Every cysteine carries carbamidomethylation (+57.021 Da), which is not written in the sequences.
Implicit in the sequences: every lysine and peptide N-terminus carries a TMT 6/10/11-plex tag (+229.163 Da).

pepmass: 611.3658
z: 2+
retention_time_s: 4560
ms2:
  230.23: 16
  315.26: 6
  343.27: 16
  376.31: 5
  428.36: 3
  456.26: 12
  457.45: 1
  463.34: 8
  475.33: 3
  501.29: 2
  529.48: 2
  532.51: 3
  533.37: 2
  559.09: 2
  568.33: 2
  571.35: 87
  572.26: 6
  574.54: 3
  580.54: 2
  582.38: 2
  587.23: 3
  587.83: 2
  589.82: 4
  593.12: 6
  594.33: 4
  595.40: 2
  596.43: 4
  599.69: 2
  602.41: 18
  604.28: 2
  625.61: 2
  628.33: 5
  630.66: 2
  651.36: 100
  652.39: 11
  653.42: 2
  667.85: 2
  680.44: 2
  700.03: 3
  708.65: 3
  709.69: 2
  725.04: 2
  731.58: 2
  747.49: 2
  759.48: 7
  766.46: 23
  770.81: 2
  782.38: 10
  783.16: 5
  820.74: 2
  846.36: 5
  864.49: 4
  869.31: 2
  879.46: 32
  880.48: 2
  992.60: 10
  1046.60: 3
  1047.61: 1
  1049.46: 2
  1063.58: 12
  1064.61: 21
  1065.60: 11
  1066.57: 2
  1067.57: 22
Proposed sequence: LLDGMSK
Conf.: high
PTMs: only the fixed ones; Elemental formula: C48[13C]8H98N10[15N]2O15S; Calculated monoisotopic mass: 1220.7204 Da; Intensity explained: 65%; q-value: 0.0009; Precursor neutral mass: 1220.717 Da; Residues the ladder does not order: none
Fragment assignments: a(1) (315.26), b(1) (343.27), y(1) (376.31), a(2) (428.36), b(2) (456.26), b(2) 13C (457.45), y(2) (463.34), b(3) (571.35), b(3) 13C (572.26), y(3) (594.33), y(3) 13C (595.40), precursor-H2O++ (602.41), b(4) (628.33), y(4) (651.36), y(4) 13C (652.39), b(5) (759.48), y(5) (766.46), b(6) (846.36), y(6) (879.46), y(6) 13C (880.48)

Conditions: The sample material stems from Homo sapiens. Experimental condition: fraction: 18. Protease: trypsin. The measurements used Orbitrap Fusion Lumos as the mass spectrometer and CID for fragmentation. Fragment m/z values are accurate only to about 0.5.